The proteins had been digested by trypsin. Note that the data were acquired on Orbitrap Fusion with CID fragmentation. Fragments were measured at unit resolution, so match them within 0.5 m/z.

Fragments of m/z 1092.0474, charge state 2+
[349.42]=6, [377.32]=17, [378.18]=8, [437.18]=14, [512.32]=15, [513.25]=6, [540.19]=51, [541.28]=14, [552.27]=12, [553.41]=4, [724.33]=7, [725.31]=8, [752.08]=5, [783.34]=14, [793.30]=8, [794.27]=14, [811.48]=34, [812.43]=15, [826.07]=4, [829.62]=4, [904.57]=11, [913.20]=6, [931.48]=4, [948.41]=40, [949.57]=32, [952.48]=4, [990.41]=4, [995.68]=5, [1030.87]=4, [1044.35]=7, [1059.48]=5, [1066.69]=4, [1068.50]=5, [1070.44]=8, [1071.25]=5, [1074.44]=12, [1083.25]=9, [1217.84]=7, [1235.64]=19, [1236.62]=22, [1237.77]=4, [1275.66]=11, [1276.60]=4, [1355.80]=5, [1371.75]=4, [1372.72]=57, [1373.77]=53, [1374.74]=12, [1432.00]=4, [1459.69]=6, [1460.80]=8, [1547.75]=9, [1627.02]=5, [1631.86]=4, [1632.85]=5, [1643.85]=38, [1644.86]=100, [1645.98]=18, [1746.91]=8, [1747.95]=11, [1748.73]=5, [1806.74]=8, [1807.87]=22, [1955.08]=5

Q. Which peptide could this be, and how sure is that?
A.
* [+229.1629]-FYPSSPPTEPVAEDVYR - firm

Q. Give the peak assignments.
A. y3 (437.18) | y4 (552.27) | y8 (948.41) | y11 (1275.66) | y12 (1372.72) | y13 (1459.69) | y15 (1643.85) | y16 (1806.74) | b1 (377.32) | b2 (540.19) | b4 (724.33) | b5 (811.48) | b9 (1235.64) | b13 (1631.86) | b14 (1746.91) | y8-17 (931.48) | y9-18 (1059.48) | y12-17 (1355.80) | b5-18 (793.30) | a1 (349.42) | a2 (512.32) | a5 (783.34) | parent-18(2+) (1083.25) | b2 13C (541.28) | y4 13C (553.41) | b5 13C (812.43) | y11 13C (1276.60) | y12 13C (1373.77)

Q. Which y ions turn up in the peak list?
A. y3, y4, y8, y11, y12, y13, y15 and y16.